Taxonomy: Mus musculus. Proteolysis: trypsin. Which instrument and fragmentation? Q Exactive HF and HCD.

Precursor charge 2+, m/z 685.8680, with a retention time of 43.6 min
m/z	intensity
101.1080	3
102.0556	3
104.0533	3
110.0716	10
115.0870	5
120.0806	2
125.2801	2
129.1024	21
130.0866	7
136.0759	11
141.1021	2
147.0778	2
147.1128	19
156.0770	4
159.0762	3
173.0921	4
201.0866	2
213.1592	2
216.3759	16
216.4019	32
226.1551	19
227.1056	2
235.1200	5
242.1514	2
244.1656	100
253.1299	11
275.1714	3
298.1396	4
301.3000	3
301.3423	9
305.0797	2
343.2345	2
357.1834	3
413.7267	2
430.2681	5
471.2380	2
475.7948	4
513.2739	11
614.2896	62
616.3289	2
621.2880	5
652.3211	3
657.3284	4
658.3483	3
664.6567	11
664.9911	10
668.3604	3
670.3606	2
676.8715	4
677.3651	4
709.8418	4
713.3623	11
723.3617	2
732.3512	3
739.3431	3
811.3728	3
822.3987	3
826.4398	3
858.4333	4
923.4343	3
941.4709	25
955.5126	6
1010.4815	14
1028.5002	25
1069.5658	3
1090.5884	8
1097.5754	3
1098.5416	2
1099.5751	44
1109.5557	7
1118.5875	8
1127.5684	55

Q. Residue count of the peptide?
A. Residues: 12.

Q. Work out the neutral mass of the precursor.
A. First m/z − 1.00728, then × 2: 1369.721 Da.

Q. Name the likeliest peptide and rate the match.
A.
1) RLQDAELDSVPK (99%)

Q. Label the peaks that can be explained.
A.
| m/z | ion |
|---|---|
| 147.1128 | y1 |
| 244.1656 | y2 |
| 343.2345 | y3 |
| 430.2681 | y4 |
| 513.2739 | b4 |
| 713.3623 | b6 |
| 357.1834 | b6^2+ |
| 826.4398 | b7 |
| 413.7267 | b7^2+ |
| 941.4709 | b8 |
| 471.2380 | b8^2+ |
| 1028.5002 | b9 |
| 1127.5684 | b10 |
| 129.1024 | y1-H2O |
| 130.0866 | y1-NH3 |
| 226.1551 | y2-H2O |
| 1010.4815 | b9-H2O |
| 1109.5557 | b10-H2O |
| 1099.5751 | a10 |
| 676.8715 | precursor-H2O^2+ |
| 173.0921 | internal AE-CO |
| 201.0866 | internal AE |
| 242.1514 | internal LQ |
| 101.1080 | imm. K |
| 102.0556 | imm. E |

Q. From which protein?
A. Synaptosomal-associated protein 29 (Snap29, Q9ERB0), residues 169 to 180.

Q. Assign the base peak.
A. Peak m/z 244.1656 -> y2: the last 2 residues (PK), charge 1+.

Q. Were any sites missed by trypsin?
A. Yes: after R1 (1 in all).

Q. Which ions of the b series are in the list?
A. b4, b6, b7, b8, b9 and b10.